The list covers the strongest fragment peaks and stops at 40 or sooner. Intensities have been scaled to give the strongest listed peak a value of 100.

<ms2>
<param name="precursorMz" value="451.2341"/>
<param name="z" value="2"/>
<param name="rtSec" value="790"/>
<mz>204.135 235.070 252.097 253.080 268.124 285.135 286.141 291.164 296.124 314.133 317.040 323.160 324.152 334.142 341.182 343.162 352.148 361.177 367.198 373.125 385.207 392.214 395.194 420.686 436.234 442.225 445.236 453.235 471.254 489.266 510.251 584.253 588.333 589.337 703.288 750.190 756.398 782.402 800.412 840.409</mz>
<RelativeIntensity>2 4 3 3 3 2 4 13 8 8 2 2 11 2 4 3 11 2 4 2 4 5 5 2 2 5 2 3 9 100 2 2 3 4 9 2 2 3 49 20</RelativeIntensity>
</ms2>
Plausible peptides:
1. TQ(-17.03)TVPTSGK (more likely than not, 75%)
Peak assignments:
y2: 204.135
a3: 286.141
y3: 291.164
b3-H2O: 296.124
b3: 314.133
int. PTSG: 343.162
int. VPTS: 385.207
y4: 392.214
b4-H2O: 395.194
parent-H2O²⁺: 442.225
y5-H2O: 471.254
y5: 489.266
b5: 510.251
y6: 588.333
y8-H2O: 782.402
y8: 800.412

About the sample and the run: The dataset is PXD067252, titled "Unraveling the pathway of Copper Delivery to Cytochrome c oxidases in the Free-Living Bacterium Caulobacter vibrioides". Species sampled: Caulobacter vibrioides NA1000. The sample: strain: NA1000; material: whole cells. The protease here was trypsin. The measurements were made on timsTOF Pro.